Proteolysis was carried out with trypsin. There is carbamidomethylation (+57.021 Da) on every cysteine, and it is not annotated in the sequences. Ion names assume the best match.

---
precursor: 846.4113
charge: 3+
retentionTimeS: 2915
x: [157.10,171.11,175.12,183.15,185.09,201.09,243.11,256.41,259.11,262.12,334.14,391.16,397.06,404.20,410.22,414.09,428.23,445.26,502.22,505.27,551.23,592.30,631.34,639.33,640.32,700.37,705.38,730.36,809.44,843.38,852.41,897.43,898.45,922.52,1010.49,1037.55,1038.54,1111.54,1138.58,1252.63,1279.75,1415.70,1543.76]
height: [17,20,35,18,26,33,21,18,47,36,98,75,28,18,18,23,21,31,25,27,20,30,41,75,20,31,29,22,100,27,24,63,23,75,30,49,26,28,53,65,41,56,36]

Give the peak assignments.
175.12 = y1 | 445.26 = y4 | 639.33 = y6 | 809.44 = y8 | 922.52 = y9 | 1037.55 = y10 | 1138.58 = y11 | 1252.63 = y12 | 1415.70 = y13 | 1543.76 = y14 | 334.14 = b3 | 391.16 = b4 | 428.23 = y4-NH3 | 259.11 = b2-H2O | 157.10 = internal GV | 171.11 = internal GI | 262.12 = internal FGG

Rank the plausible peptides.
* (+42.01)-SFGGINTFQQYNTDLGLGHNGVR (99%)

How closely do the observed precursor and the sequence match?
Against the calculated m/z of 846.4104, the error is +1.0 ppm.

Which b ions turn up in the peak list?
b3 and b4.

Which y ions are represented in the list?
y1, y4, y6, y8, y9, y10, y11, y12, y13 and y14.

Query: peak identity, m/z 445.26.
The ion y4 gives the peak at m/z 445.26; it corresponds to the last 4 residues (NGVR), charge 1+.